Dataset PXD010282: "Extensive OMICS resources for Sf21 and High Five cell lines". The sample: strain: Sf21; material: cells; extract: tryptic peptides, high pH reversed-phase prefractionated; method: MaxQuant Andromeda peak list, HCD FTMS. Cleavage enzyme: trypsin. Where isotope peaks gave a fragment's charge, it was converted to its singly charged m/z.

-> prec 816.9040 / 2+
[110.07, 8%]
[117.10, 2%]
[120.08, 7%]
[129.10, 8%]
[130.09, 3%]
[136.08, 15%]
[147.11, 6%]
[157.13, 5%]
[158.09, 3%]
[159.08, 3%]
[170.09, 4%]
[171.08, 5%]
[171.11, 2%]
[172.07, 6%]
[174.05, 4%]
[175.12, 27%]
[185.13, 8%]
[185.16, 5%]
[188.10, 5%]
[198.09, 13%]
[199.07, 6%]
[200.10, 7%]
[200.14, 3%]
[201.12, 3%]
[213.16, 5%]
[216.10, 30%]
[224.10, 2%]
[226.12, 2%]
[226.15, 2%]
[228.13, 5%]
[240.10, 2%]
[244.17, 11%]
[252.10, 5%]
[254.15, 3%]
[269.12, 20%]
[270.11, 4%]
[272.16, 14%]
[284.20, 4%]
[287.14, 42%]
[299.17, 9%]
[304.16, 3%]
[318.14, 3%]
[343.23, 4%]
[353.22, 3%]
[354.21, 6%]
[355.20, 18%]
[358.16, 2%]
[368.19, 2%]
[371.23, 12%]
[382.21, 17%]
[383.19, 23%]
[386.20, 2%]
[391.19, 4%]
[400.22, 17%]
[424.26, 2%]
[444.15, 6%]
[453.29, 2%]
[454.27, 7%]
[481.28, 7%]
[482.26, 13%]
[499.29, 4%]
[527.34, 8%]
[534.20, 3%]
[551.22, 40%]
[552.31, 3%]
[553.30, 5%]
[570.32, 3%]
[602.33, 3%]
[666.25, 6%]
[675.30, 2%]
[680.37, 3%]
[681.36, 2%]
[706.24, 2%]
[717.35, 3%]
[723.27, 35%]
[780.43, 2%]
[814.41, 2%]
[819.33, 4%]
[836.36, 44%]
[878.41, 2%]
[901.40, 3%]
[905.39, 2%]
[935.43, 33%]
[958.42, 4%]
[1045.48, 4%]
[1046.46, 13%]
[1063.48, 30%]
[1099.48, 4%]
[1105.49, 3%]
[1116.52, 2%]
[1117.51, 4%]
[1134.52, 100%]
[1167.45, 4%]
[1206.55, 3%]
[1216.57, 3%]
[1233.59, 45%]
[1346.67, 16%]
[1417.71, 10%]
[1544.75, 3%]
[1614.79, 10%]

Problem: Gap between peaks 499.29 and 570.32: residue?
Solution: The observed gap, 71.03, agrees with the residue mass of alanine (A), 71.04.

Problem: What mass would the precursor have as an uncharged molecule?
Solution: From (m/z − 1.00728) × 2 we get 1631.793 Da.

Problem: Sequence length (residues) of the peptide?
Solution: Its length is 15 residues.

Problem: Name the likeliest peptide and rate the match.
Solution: QSALVAQVLGDC[+57.0215]SER
Chance of being right: 99%

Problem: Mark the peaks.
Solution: 157.13 int. AL-28, 158.09 y1-17, 159.08 int. SA, 171.11 int. VA, 175.12 y1, 185.13 int. AL, 185.16 int. LV-28, 188.10 a2, 198.09 b2-18, 199.07 b2-17, 200.10 int. AQ, 200.14 int. QV-28, 213.16 int. LV, 216.10 b2, 228.13 int. QV, 254.15 int. SAL-18, 269.12 b3-18, 270.11 b3-17, 272.16 int. SAL, 284.20 int. ALV, 287.14 b3, 299.17 int. VAQ, 304.16 y2, 382.21 b4-18, 383.19 b4-17, 391.19 y3, 400.22 b4, 481.28 b5-18, 482.26 b5-17, 499.29 b5, 534.20 y4-17, 551.22 y4, 552.31 b6-18, 553.30 b6-17, 570.32 b6, 666.25 y5, 680.37 b7-18, 706.24 y6-17, 723.27 y6, 780.43 b8-17, 819.33 y7-17, 836.36 y7, 935.43 y8, 1045.48 y9-18, 1046.46 y9-17, 1063.48 y9, 1134.52 y10, 1216.57 y11-17, 1233.59 y11, 1346.67 y12, 1417.71 y13

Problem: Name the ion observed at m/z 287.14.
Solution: Identity of m/z 287.14: b3 - the first 3 residues (QSA), charge 1+.

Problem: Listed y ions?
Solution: y1, y2, y3, y4, y5, y6, y7, y8, y9, y10, y11, y12 and y13.

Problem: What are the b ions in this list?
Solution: b2, b3, b4, b5 and b6.

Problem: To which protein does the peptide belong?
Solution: Exportin-5 (LOC118263828, A0A9R0EG88, Spodoptera frugiperda), residues 666 to 680; it is shared, with other genes numbering 3.